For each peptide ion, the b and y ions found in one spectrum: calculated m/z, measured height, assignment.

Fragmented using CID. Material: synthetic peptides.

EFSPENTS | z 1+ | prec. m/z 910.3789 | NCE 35
321.140	2	y_3
364.150	1	b_3
547.236	100	y_5
590.246	3	b_5
634.268	38	y_6
704.289	13	b_6
805.336	28	b_7

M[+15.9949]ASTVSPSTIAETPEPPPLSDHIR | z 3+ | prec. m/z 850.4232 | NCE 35
288.203	2	y_2
306.112	2	b_3
407.159	2	b_4
419.233	2	y_7²⁺
425.262	3	y_3
467.759	6	y_8²⁺
506.228	6	b_5
516.285	35	y_9²⁺
540.289	2	y_4
593.260	3	b_6
627.321	2	y_5
629.333	10	y_11²⁺
679.857	11	y_12²⁺
740.405	3	y_6
744.378	6	y_13²⁺
777.345	2	b_8
779.897	4	y_14²⁺
836.439	5	y_15²⁺
837.458	4	y_7
886.963	2	y_16²⁺
930.479	2	y_17²⁺
934.510	3	y_8
979.005	38	y_18²⁺
991.477	2	b_10
1022.521	100	y_19²⁺
1031.563	16	y_9
1062.514	1	b_11
1072.055	46	y_20²⁺
1122.579	46	y_21²⁺
1131.533	1	b_22²⁺
1160.606	3	y_10
1166.095	52	y_22²⁺
1191.556	2	b_12
1201.614	5	y_23²⁺
1257.659	14	y_11
1292.604	4	b_13
1358.706	2	y_12
1487.749	1	y_13
1518.699	3	b_15

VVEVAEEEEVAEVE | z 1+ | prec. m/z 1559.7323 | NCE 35
756.377	2	b_7
885.420	5	b_8
1014.463	15	b_9
1113.531	35	b_10
1184.568	29	b_11
1313.611	68	b_12
1412.679	100	b_13

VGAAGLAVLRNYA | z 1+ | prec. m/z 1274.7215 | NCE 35
367.161	8	y_3
469.277	9	b_6
523.262	10	y_4
540.314	45	b_7
636.346	25	y_5
639.382	23	b_8
735.415	20	y_6
752.466	20	b_9
806.452	18	y_7
908.568	100	b_10
919.536	13	y_8
976.557	33	y_9
1022.611	82	b_11
1047.595	20	y_10
1118.632	29	y_11
1175.653	10	y_12
1185.674	98	b_12